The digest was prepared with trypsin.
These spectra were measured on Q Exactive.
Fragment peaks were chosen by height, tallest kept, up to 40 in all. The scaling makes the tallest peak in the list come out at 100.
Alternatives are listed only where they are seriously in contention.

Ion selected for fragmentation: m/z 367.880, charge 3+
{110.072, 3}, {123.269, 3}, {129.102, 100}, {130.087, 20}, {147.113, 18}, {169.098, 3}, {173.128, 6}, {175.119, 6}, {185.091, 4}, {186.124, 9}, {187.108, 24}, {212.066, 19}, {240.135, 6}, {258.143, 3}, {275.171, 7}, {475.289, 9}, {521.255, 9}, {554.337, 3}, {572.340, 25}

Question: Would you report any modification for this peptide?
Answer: Nope.

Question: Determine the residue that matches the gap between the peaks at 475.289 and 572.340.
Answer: For a gap of 97.051, the match is proline (P), with residue mass 97.053.

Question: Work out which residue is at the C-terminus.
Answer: It is lysine (K).

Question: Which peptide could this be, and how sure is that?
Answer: {"KESGKPSLGAK": "99%"}

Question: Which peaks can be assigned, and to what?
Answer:
147.11	y1
275.17	y3
475.29	y5
572.34	y6
258.14	b2
129.10	y1-H2O
130.09	y1-NH3
554.34	y6-H2O
240.14	b2-H2O

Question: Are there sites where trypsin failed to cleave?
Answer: 1; cleavage was missed after K1.

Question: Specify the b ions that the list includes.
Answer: b2.